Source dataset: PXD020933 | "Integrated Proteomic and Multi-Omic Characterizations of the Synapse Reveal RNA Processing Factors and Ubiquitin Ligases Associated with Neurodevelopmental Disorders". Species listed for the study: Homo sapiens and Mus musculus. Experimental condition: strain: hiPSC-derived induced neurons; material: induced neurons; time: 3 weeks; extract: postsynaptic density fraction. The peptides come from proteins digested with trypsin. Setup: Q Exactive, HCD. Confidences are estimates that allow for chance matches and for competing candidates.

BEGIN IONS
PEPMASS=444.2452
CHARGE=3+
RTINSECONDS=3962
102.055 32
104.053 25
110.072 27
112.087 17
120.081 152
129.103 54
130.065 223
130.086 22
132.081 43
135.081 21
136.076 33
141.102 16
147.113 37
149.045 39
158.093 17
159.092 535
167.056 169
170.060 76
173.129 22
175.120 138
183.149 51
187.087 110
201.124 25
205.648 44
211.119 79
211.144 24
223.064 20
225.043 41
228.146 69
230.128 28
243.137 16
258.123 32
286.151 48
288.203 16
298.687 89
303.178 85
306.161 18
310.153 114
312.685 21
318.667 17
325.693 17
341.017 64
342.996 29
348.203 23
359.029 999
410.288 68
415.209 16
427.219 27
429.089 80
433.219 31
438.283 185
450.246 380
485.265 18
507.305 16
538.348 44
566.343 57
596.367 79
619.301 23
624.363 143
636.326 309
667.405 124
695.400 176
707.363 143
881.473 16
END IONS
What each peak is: 175.120 y1, 303.178 y2, 450.246 y3, 636.326 y4, 318.667 y4++, 707.363 y5, 228.146 b2, 438.283 b4, 624.363 b5, 312.685 b5++, 695.400 b6, 348.203 b6++, 881.473 b7, 158.093 y1-NH3, 286.151 y2-NH3, 433.219 y3-NH3, 619.301 y4-NH3, 310.153 y4-NH3++, 211.119 b2-NH3, 410.288 a4, 596.367 a5, 667.405 a6, 183.149 internal PL-CO, 211.144 internal PL, 230.128 internal WA-CO, 258.123 internal WA, 112.087 R-NH3 immonium, 120.081 F immonium, 159.092 W immonium
Best candidate: ARPLWAWFQR, confident
Molecular formula: C65H91N19O12; Calculated mass: 1329.7095 Da; Matched intensity: 55%; Bond coverage: 7 of 9